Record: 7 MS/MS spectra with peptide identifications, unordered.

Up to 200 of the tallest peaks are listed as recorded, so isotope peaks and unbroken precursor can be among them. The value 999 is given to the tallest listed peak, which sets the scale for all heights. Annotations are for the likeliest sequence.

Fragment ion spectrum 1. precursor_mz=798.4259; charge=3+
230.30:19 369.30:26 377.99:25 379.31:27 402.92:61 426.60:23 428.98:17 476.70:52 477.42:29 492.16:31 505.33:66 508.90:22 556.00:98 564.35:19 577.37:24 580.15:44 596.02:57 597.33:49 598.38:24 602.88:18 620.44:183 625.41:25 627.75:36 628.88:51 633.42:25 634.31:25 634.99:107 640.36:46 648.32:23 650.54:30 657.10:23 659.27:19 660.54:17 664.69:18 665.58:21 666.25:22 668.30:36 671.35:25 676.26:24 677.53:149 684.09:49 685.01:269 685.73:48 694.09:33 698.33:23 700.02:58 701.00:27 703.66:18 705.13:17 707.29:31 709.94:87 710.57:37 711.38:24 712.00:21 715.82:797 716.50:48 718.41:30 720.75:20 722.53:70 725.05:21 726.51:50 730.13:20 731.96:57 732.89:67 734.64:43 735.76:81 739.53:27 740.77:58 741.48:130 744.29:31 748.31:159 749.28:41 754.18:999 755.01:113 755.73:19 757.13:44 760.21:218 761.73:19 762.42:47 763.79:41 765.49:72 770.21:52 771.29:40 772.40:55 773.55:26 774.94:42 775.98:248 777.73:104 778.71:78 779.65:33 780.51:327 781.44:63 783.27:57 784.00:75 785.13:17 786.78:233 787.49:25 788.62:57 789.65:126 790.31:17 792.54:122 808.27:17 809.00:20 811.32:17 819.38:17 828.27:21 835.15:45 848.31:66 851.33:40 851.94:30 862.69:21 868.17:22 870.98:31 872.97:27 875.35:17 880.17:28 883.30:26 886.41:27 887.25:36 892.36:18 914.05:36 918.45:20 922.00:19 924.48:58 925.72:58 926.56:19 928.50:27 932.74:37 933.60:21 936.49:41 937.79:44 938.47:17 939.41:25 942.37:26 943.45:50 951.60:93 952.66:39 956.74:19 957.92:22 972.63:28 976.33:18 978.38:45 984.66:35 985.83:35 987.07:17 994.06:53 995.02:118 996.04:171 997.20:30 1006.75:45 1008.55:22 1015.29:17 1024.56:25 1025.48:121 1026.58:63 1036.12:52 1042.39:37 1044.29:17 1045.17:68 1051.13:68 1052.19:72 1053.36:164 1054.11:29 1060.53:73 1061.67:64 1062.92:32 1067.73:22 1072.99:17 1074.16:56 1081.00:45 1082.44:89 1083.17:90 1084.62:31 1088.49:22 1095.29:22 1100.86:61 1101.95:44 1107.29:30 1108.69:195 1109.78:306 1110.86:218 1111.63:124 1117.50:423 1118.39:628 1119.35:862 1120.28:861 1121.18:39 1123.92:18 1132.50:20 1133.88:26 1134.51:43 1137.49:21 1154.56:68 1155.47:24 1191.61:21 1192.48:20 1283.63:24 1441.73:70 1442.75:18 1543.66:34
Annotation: 492.16 [y4], 1025.48 [y6], 1154.56 [y7], 1283.63 [y8], 1441.73 [y10], 556.00 [b5²⁺], 620.44 [b6²⁺], 685.01 [b7²⁺], 735.76 [b8²⁺], 951.60 [b9²⁺], 634.99 [b9³⁺], 677.53 [b10³⁺], 715.82 [b11³⁺], 754.18 [b12³⁺], 792.54 [precursor-H2O³⁺], 1026.58 [y6 M+1], 1155.47 [y7 M+1], 1442.75 [y10 M+1]
Best match: [TMTpro]-K[TMTpro]NTGTEETK[TMTpro]QDDD
Assignment confidence: good
Modifications: a TMTpro tag on the N-terminus, a TMTpro tag on K1 and a TMTpro tag on K9 | Error: +0.8 ppm | Share of listed intensity explained: 22% | Bond coverage: 9 of 12 | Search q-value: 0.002 | From protein: Guanylate cyclase soluble subunit beta-1 (GUCY1B1, Q02153) | Position in protein: 607-619

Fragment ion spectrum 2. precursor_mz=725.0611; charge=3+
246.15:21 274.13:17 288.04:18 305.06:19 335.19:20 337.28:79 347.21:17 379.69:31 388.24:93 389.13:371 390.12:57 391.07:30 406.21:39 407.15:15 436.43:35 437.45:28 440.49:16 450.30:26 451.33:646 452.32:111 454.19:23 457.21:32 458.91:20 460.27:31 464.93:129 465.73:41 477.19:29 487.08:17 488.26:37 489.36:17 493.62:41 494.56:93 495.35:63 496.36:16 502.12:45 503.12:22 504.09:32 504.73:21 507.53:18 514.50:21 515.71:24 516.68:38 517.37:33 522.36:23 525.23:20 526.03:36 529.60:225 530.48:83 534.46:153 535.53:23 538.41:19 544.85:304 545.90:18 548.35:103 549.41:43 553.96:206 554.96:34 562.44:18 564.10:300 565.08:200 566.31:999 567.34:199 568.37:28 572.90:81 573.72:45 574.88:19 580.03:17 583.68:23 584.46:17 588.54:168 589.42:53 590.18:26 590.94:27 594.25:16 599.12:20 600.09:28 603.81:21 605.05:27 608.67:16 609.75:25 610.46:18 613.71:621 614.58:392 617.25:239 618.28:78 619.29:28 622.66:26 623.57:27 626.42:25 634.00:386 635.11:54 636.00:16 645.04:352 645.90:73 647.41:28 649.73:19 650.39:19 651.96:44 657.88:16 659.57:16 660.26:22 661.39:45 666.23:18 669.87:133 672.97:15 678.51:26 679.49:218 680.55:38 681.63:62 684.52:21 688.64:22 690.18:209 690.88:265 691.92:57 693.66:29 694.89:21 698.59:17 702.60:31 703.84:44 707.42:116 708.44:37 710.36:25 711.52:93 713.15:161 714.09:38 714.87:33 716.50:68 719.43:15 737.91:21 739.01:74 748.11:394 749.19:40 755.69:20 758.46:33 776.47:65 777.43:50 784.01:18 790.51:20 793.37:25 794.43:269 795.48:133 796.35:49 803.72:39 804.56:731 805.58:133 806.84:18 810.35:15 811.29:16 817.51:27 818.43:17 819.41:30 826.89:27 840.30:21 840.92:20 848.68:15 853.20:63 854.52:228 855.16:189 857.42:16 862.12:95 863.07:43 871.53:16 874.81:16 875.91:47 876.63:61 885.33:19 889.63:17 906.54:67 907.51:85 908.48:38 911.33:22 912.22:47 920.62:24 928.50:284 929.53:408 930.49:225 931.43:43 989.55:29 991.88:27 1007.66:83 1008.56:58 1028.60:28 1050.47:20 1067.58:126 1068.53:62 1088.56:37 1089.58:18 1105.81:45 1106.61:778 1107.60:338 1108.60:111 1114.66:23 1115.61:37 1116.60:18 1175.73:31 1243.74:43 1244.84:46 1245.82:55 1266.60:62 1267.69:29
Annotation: 451.33 [y1], 566.31 [y2], 679.49 [y3], 794.43 [y4], 907.51 [y5], 1067.58 [y6], 534.46 [y6²⁺], 906.54 [b5], 1007.66 [b6], 1106.61 [b7], 553.96 [b7²⁺], 1266.60 [b8], 634.00 [b8²⁺], 748.11 [b10²⁺], 804.56 [b11²⁺], 862.12 [b12²⁺], 548.35 [y2-H2O], 776.47 [y4-H2O], 544.85 [b7-H2O²⁺], 452.32 [y1 M+1], 549.41 [y2-H2O M+1], 567.34 [y2 M+1], 680.55 [y3 M+1], 795.48 [y4 M+1], 908.48 [y5 M+1], 1008.56 [b6 M+1], 1068.53 [y6 M+1], 1107.60 [b7 M+1]
Best match: [TMTpro]-LTEEETVC[Carbamidomethyl]LDLDK[TMTpro]
Assignment confidence: firm
Modifications: a TMTpro tag on the N-terminus, carbamidomethylation on C8 and a TMTpro tag on K13 | Error: +6.1 ppm | Share of listed intensity explained: 40% | Bond coverage: 8 of 12 | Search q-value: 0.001 | From protein: Desmoplakin (DSP, P15924) | Position in protein: 791-803

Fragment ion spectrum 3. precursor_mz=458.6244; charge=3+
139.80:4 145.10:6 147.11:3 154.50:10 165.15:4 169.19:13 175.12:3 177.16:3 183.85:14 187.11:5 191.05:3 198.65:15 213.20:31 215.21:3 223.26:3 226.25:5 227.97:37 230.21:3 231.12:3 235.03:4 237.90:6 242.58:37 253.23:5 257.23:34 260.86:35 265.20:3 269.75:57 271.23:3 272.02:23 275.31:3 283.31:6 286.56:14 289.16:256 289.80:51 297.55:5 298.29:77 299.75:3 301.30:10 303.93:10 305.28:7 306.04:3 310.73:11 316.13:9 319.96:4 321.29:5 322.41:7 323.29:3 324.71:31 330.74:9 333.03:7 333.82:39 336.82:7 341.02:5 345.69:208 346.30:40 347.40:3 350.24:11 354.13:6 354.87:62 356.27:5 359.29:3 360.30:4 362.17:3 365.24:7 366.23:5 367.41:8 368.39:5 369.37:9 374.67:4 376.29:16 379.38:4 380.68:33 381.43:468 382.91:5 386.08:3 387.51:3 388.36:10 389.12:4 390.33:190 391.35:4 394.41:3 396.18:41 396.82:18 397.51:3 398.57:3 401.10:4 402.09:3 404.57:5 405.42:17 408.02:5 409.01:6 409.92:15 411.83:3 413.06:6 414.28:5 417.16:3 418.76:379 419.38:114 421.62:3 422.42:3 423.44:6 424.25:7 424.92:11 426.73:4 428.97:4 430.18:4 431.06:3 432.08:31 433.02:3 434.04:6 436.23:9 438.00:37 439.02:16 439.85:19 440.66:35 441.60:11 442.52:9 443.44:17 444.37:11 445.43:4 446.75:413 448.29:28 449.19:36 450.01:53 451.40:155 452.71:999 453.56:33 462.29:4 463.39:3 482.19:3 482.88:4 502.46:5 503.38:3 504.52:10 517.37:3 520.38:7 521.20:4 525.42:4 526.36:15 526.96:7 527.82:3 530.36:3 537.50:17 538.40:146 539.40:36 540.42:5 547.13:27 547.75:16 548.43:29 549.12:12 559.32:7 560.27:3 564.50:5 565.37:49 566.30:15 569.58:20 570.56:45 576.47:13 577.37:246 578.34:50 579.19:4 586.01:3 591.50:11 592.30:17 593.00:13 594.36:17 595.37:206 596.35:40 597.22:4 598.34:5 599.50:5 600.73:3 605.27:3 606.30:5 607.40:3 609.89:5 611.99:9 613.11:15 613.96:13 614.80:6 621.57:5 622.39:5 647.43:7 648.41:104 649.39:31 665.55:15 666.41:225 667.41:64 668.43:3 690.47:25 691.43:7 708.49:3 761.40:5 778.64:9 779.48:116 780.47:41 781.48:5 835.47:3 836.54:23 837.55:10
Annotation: 451.40 [y1], 538.40 [y2], 595.37 [y3], 354.87 [y4²⁺], 565.37 [b2], 666.41 [b3], 779.48 [b4], 390.33 [b4²⁺], 836.54 [b5], 418.76 [b5²⁺], 577.37 [y3-H2O], 690.47 [y4-H2O], 345.69 [y4-H2O²⁺], 648.41 [b3-H2O], 381.43 [b4-H2O²⁺], 452.71 [precursor-H2O³⁺], 539.40 [y2 M+1], 566.30 [b2 M+1], 596.35 [y3 M+1], 649.39 [b3-H2O M+1], 667.41 [b3 M+1], 691.43 [y4-H2O M+1], 780.47 [b4 M+1], 837.55 [b5 M+1]
Best match: [TMTpro]-FLTLGSK[TMTpro]
Assignment confidence: firm
Modifications: a TMTpro tag on the N-terminus and a TMTpro tag on K7 | Error: -4.5 ppm | Share of listed intensity explained: 58% | Bond coverage: 5 of 6 | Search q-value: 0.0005

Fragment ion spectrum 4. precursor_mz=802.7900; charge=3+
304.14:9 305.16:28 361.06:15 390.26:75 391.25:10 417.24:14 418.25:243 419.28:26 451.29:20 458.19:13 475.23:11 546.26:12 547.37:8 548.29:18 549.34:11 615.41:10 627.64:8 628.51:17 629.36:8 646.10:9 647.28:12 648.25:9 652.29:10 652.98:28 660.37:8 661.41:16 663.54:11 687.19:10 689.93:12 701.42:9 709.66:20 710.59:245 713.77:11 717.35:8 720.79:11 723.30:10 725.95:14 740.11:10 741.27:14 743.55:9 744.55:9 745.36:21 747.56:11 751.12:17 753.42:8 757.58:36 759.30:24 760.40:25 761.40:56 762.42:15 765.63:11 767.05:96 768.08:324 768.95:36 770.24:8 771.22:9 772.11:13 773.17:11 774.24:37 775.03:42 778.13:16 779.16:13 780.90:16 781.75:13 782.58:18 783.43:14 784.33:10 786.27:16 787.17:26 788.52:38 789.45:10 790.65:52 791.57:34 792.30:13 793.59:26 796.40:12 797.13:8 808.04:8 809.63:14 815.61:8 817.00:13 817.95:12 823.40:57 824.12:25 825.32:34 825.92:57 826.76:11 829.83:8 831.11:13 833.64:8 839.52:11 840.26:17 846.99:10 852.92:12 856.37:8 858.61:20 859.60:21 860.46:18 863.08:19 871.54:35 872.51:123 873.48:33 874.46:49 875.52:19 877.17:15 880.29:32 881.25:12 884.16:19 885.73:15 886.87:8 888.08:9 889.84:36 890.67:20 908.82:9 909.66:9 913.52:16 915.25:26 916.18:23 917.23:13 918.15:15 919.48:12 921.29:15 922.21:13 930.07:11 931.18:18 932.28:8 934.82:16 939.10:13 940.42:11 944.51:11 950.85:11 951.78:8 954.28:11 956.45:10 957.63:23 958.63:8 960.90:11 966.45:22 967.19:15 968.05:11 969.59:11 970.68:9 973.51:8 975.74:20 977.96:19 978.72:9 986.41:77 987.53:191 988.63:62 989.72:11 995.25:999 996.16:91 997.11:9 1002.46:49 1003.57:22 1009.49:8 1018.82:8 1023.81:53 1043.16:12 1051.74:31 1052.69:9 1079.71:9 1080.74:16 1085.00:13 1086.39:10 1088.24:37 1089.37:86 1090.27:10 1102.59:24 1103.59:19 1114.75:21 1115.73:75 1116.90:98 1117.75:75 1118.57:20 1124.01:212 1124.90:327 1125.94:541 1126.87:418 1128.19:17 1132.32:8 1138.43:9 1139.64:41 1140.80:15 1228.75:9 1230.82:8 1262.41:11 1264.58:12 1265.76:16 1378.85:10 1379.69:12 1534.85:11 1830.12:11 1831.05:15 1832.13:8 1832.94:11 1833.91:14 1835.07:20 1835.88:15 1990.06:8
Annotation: 761.40 [y6], 874.46 [y7], 987.53 [y8], 1102.59 [y9], 768.08 [y10²⁺], 825.32 [y11²⁺], 889.84 [y12²⁺], 995.25 [y14²⁺], 418.25 [b1], 757.58 [b4], 872.51 [b5], 652.98 [b6²⁺], 710.59 [b7²⁺], 767.05 [b8²⁺], 823.40 [b9²⁺], 966.45 [b12²⁺], 1023.81 [b13²⁺], 1116.90 [b14²⁺], 871.54 [b10-H2O²⁺], 957.63 [b12-H2O²⁺], 390.26 [a1], 419.28 [b1 M+1], 762.42 [y6 M+1], 873.48 [b5 M+1], 875.52 [y7 M+1], 988.63 [y8 M+1], 1103.59 [y9 M+1]
Best match: [TMTpro]-IPIEDK[TMTpro]DLINTANWR
Assignment confidence: firm
Modifications: a TMTpro tag on the N-terminus and a TMTpro tag on K6 | Error: -3.4 ppm | Share of listed intensity explained: 41% | Bond coverage: 11 of 14 | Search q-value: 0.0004 | From protein: Desmocollin-3 (DSC3, Q14574) | Position in protein: 376-390

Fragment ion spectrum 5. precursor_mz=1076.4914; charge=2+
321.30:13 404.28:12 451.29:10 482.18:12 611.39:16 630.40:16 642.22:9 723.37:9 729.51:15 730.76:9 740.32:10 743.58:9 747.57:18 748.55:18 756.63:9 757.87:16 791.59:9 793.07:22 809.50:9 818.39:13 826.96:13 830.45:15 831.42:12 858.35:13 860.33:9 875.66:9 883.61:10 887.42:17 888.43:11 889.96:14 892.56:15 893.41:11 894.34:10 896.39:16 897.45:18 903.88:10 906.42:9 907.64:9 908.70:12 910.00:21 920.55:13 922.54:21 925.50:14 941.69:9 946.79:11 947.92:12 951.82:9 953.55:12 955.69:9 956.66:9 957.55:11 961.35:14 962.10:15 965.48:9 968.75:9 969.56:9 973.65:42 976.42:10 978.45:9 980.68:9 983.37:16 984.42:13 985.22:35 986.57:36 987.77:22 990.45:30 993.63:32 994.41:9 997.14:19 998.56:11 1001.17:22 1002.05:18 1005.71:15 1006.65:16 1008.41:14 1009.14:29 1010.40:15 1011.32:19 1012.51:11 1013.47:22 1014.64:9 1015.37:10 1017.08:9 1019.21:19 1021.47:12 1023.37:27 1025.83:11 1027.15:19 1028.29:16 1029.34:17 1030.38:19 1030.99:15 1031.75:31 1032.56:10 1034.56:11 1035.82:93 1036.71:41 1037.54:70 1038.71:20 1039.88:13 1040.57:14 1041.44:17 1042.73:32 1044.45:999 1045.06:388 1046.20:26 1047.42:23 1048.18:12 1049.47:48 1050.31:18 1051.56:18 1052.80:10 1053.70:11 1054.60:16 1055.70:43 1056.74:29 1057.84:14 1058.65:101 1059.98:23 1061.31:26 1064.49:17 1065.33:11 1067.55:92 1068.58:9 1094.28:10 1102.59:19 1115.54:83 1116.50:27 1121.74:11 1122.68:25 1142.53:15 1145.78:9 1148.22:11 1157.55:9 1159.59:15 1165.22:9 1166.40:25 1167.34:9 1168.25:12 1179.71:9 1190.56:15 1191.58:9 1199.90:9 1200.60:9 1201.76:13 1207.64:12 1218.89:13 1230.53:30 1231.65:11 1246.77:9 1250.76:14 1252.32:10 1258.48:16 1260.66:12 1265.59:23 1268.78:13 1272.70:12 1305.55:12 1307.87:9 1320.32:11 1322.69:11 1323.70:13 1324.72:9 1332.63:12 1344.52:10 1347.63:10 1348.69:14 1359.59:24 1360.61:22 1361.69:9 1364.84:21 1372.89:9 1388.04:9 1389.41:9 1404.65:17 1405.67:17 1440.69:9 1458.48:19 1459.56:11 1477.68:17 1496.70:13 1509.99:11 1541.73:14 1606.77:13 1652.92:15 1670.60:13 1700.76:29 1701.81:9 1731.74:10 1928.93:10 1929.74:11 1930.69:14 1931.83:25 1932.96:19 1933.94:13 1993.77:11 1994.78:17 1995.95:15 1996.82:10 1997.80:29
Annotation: 986.57 [y7], 1115.54 [y8], 1230.53 [y9], 1359.59 [y10], 1700.76 [y13], 922.54 [b5], 1037.54 [b6], 1265.59 [b8], 1067.55 [precursor-H2O²⁺], 1038.71 [b6 M+1], 1116.50 [y8 M+1], 1231.65 [y9 M+1], 1360.61 [y10 M+1], 1701.81 [y13 M+1]
Best match: [TMTpro]-M[Oxidation]NQVEDEVFEEFC[Carbamidomethyl]R
Assignment confidence: good
Modifications: a TMTpro tag on the N-terminus, oxidation on M1 and carbamidomethylation on C13 | Error: +5.1 ppm | Share of listed intensity explained: 10% | Bond coverage: 6 of 13 | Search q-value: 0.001 | From protein: Structural maintenance of chromosomes protein 1A (SMC1A, Q14683) | Position in protein: 769-782

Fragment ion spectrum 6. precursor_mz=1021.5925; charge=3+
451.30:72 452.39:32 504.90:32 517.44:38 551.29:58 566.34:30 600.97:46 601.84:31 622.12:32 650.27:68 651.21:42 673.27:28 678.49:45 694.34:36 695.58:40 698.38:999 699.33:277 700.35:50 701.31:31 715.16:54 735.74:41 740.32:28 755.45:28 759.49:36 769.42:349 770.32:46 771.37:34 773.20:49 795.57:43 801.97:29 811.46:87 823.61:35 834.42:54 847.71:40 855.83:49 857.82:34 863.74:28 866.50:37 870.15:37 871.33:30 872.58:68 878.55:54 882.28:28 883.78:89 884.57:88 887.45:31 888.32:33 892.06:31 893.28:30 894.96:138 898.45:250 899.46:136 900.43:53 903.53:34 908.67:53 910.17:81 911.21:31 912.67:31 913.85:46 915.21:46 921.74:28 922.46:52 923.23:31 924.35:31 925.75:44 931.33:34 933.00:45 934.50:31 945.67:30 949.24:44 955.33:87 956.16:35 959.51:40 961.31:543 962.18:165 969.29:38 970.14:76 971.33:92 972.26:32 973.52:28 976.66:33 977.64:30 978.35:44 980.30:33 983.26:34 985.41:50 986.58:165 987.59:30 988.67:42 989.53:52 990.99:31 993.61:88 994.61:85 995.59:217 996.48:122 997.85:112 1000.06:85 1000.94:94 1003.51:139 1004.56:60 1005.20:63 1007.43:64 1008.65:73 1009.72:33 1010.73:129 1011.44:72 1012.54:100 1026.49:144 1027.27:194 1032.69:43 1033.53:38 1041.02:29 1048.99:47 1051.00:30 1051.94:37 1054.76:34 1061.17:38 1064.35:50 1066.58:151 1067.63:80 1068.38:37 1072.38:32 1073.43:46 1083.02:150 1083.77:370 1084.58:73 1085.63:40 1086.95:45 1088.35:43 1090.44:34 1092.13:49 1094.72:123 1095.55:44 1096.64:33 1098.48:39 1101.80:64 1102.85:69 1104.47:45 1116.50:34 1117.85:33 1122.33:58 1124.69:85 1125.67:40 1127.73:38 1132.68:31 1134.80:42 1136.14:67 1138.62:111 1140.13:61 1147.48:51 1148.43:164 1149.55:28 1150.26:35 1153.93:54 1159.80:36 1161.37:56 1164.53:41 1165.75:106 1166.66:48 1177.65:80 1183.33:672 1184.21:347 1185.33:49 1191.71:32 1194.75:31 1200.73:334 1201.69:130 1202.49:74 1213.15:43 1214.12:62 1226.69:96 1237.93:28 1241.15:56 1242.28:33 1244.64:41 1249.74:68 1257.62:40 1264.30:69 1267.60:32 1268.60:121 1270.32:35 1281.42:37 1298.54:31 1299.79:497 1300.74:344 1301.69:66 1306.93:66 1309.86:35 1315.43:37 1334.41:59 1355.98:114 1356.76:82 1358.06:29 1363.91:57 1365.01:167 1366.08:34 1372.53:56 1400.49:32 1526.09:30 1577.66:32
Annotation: 698.38 [y6], 769.42 [y7], 898.45 [y8], 1124.69 [y10], 1066.58 [y21²⁺], 1200.73 [b9], 1299.79 [b10], 1026.49 [b18²⁺], 1083.02 [b19²⁺], 1183.33 [b21²⁺], 993.61 [y9-H2O], 961.31 [b17-H2O²⁺], 699.33 [y6 M+1], 770.32 [y7 M+1], 899.46 [y8 M+1], 1125.67 [y10 M+1], 1201.69 [b9 M+1], 1300.74 [b10 M+1]
Best match: [TMTpro]-LGELVDGLVVPSALVTAILEAPVTEPR
Assignment confidence: good
Modifications: a TMTpro tag on the N-terminus | Error: -1.4 ppm | Share of listed intensity explained: 33% | Bond coverage: 8 of 26 | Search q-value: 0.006 | From protein: Vacuolar protein sorting-associated protein 52 homolog (VPS52, Q8N1B4) | Position in protein: 168-194

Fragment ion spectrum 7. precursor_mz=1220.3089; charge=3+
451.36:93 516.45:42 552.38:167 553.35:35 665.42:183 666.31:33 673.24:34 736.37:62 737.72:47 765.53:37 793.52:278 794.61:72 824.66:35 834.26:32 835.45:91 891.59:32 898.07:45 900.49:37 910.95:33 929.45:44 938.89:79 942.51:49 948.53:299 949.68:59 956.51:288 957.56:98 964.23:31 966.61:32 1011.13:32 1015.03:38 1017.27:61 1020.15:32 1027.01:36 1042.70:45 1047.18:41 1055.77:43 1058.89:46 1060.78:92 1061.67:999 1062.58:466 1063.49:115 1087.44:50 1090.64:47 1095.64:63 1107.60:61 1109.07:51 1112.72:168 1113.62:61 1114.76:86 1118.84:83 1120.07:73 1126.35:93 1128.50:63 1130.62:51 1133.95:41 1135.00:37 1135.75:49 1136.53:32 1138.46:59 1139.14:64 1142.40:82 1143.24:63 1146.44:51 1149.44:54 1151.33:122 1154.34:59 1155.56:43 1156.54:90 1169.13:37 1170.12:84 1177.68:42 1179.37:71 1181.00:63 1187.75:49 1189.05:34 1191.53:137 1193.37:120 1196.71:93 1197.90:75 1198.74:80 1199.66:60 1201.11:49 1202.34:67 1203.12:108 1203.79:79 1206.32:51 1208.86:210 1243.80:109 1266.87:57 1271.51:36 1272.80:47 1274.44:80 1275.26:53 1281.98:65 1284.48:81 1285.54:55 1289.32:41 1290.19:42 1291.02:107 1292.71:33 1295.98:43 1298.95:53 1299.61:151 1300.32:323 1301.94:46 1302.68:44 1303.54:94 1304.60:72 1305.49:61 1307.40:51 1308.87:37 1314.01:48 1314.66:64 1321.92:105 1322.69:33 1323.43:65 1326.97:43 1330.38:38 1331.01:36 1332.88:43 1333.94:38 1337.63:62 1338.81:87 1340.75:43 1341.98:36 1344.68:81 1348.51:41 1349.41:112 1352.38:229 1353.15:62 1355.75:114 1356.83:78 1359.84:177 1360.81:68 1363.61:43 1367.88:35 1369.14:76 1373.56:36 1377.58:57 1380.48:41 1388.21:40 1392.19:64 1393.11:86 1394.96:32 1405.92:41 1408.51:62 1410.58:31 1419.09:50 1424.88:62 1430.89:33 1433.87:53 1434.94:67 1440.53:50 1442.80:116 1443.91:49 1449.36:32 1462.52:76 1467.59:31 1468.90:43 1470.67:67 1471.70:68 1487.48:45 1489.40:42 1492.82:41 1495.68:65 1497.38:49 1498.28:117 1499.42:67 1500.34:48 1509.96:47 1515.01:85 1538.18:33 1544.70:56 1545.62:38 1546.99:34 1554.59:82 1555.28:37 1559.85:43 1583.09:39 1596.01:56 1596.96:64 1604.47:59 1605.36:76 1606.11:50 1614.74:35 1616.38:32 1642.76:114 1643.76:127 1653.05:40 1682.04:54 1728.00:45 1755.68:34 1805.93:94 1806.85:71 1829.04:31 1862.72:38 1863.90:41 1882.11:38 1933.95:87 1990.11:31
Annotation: 451.36 [y1], 552.38 [y2], 665.42 [y3], 793.52 [y5], 956.51 [y6], 1112.72 [y8], 1243.80 [y9], 1314.66 [y10], 1442.80 [y11], 1299.61 [y23²⁺], 835.45 [b5], 948.53 [b6], 1061.67 [b7], 1359.84 [b10], 1728.00 [b14], 1829.04 [b15], 1208.86 [b21²⁺], 1274.44 [b22²⁺], 1352.38 [b24²⁺], 1554.59 [b28²⁺], 1198.74 [y21-H2O²⁺], 553.35 [y2 M+1], 666.31 [y3 M+1], 794.61 [y5 M+1], 949.68 [b6 M+1], 957.56 [y6 M+1], 1062.58 [b7 M+1], 1113.62 [y8 M+1], 1360.81 [b10 M+1], 1443.91 [y11 M+1]
Best match: [TMTpro]-DSNTILLPSNPGDVTSMVAQAMGVYGALTK[TMTpro]
Assignment confidence: good
Modifications: a TMTpro tag on the N-terminus and a TMTpro tag on K30 | Error: -5.3 ppm | Share of listed intensity explained: 33% | Bond coverage: 15 of 29 | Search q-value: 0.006 | From protein: Stomatin-like protein 2, mitochondrial (STOML2, Q9UJZ1) | Position in protein: 292-321

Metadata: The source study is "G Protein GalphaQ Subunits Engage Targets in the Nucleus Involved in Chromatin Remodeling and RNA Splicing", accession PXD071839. The sample under study is from Homo sapiens. Experimental condition: strain: HEK293A; material: cells; extract: streptavidin pulldown of biotinylated proteins; multiplexed conditions: Galphaq(Q209L)-TurboID, Galphaq(wild type)-TurboID, TurboID-CaaX control. Peptides were generated by digestion with trypsin. The measurements used Orbitrap Fusion as the mass spectrometer and CID for fragmentation. Fragments were measured at unit resolution, so match them within 0.5 m/z.